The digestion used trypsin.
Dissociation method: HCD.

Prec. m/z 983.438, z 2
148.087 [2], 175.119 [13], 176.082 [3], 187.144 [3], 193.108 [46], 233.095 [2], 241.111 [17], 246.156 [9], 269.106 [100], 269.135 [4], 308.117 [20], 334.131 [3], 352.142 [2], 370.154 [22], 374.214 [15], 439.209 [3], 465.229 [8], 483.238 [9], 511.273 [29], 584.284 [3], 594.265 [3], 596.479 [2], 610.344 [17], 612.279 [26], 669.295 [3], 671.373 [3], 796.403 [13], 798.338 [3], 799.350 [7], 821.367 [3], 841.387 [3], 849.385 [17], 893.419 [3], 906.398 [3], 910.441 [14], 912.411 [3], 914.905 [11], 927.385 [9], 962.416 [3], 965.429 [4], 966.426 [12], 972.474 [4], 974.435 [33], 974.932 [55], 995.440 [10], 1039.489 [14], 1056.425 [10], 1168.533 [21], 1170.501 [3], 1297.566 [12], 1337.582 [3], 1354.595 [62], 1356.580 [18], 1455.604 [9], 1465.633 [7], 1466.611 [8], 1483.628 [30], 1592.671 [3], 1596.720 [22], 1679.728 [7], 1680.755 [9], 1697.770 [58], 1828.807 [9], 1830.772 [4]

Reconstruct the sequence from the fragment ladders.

Charge 2+ and m/z 983.438 put the neutral mass of the precursor at 1964.861 Da.

Start at 19.018 (water plus a proton) and follow the y series from the C-terminus:
y1 175.119: +156.101 = R
y2 246.156: +71.037 = A
y3 374.214: +128.058 = Q
y4 511.273: +137.059 = H
y5 610.344: +99.071 = V
y7 796.403: +186.059 = a gap (could be A + D, or E + G, in either order)
y8 910.441: +114.038 = N
y9 1039.489: +129.048 = E
y10 1168.533: +129.044 = E
y11 1297.566: +129.033 = E
y12 1354.595: +57.029 = G
y13 1483.628: +129.033 = E
y14 1596.720: +113.092 = L/I
y15 1697.770: +101.050 = T
y16 1828.807: +131.037 = M
End of the y ladder to MH+: 137.06 = H

The b-ion series, read from the N-terminus, with a start of 1.007 (one proton):
b2 269.106: +268.099 = a gap (could be H + M, in either order)
b3 370.154: +101.048 = T
b4 483.238: +113.084 = L/I
b5 612.279: +129.041 = E
b6 669.295: +57.016 = G
b7 798.338: +129.043 = E
b8 927.385: +129.047 = E
b9 1056.425: +129.040 = E
b ion 1455.604: +399.179 = unidentified residues
b ion 1592.671: +137.067 = H
Whole peptide (MH+, less water) minus the last b ion: 355.19 = unidentified residues

Reading, N- to C-terminus: HMTLEGEEEN{186.059}VHQAR (unresolved stretches are given as masses). L is written for L/I.

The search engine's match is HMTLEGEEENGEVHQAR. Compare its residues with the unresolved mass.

186.059 = GE (calculated 186.064)
Its calculated mass is 1964.865 Da, and the precursor gives 1964.861.

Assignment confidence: confident, 99%
Fragment annotation: y(1) = 175.119, y(2) = 246.156, y(3) = 374.214, y(4) = 511.273, y(5) = 610.344, y(7) = 796.403, y(8) = 910.441, y(9) = 1039.489, y(10) = 1168.533, y(11) = 1297.566, y(12) = 1354.595, y(13) = 1483.628, y(14) = 1596.720, y(15) = 1697.770, y(15)(2+) = 849.385, y(16) = 1828.807, y(16)(2+) = 914.905, b(2) = 269.106, b(3) = 370.154, b(4) = 483.238, b(5) = 612.279, b(6) = 669.295, b(7) = 798.338, b(8) = 927.385, b(9) = 1056.425, b(13) = 1455.604, b(14) = 1592.671, y(8)-NH3 = 893.419, y(13)-H2O = 1465.633, y(13)-NH3 = 1466.611, y(15)-NH3 = 1680.755, y(16)-NH3(2+) = 906.398, b(3)-H2O = 352.142, b(4)-H2O = 465.229, b(5)-H2O = 594.265, a(2) = 241.111, a(5) = 584.284, precursor-H2O(2+) = 974.435, precursor-NH3(2+) = 974.932, int MT = 233.095